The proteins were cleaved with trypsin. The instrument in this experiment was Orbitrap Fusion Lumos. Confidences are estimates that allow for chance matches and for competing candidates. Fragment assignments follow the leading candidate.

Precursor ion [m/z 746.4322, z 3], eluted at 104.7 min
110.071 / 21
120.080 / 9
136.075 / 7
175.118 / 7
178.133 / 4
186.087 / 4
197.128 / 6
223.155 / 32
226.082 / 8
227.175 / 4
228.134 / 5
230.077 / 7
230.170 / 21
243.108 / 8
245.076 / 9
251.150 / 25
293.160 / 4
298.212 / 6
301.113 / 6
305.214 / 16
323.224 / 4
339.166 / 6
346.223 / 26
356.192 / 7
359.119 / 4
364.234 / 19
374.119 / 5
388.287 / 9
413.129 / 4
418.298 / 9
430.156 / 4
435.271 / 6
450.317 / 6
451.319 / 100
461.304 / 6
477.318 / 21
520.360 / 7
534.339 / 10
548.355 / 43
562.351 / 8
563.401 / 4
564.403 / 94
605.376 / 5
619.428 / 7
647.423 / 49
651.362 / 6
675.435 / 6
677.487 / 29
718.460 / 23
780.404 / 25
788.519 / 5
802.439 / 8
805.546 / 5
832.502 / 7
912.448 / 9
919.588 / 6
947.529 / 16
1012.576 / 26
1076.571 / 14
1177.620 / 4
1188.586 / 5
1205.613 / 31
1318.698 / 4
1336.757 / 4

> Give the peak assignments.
{"y1 +K[TMTpro]": 451.319, "y2 +L": 564.403, "y3 +L": 677.487, "y4 +Q": 805.546, "y5 +N": 919.588, "b2 +HI": 251.150, "b3 +L": 364.234, "b4 +L": 477.318, "b5 +A": 548.355, "b6 +V": 647.423, "b7 +A": 718.460, "b8 +N": 832.502, "b9 +D": 947.529, "b10 +E": 1076.571, "b11 +E": 1205.613, "b12 +L": 1318.698, "y4-NH3": 788.519, "b3-H2O": 346.223, "b11-NH3": 1188.586, "a2": 223.155, "a5": 520.360, "a6": 619.428, "a11": 1177.620, "internal AN": 186.087, "internal IL": 227.175, "internal LN": 228.134, "internal ND": 230.077, "internal NQ": 243.108, "internal DE": 245.076, "internal LLA": 298.212, "internal AND": 301.113, "internal LNQ": 356.192, "internal NDE": 359.119, "internal DEE": 374.119, "internal ANDE": 430.156, "immonium H": 110.071, "cleaved tag": 305.214}

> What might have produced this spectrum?
1. HILLAVANDEELNQLLK[TMTpro] (almost certain, 99%)

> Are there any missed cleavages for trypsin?
Zero.